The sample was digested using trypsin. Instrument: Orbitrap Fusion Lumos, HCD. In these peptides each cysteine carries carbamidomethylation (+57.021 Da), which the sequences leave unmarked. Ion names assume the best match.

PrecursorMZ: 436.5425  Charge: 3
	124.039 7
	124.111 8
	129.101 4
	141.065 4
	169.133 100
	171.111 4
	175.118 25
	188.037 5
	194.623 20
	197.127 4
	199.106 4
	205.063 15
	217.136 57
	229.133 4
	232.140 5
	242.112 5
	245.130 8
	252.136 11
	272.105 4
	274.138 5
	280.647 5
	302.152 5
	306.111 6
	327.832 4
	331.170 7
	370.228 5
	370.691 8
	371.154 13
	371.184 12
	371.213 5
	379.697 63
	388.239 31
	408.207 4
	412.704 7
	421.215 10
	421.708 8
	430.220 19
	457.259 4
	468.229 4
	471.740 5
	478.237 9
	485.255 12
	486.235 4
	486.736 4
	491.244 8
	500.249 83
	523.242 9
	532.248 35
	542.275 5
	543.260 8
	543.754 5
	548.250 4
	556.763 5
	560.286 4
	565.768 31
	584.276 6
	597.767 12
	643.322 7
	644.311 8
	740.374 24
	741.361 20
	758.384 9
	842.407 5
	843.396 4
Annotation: internal TP-CO at 171.111, y1 at 175.118, y3 2+ at 194.623, internal TP at 199.106, internal GM(ox) at 205.063, a2 at 217.136, b2 at 245.130, y4 2+ at 252.136, y5 2+ at 280.647, b3 at 302.152, internal GM(ox)T at 306.111, y6 2+ at 331.170, y3-H2O at 370.228, y7-H2O 2+ at 370.691, internal PTGN(deam) at 371.154, y7-NH3 2+ at 371.184, y3-NH3 at 371.213, y7 2+ at 379.697, y3 at 388.239, y8-H2O 2+ at 421.215, y8-NH3 2+ at 421.708, y8 2+ at 430.220, y4-H2O at 485.255, y4-NH3 at 486.235, y10-CH4SO 2+ at 500.249, y10-H2O 2+ at 523.242, y10 2+ at 532.248, y5-NH3 at 543.260, y5 at 560.286, y11-CH4SO 2+ at 565.768, internal PTGN(deam)GR at 584.276, y11 2+ at 597.767, y6-H2O at 643.322, y6-NH3 at 644.311, y7-H2O at 740.374, y7-NH3 at 741.361, y7 at 758.384, y8-NH3 at 842.407
Match: LMGM(ox)TPTGN(deam)GRR (very high, 99%)
Mods: oxidation on M4 and deamidation on N9 | Theoretical neutral mass: 1306.6122 Da | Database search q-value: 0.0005 | Observed mass: 1306.606 Da | Residues whose order the peaks leave open: G10-R11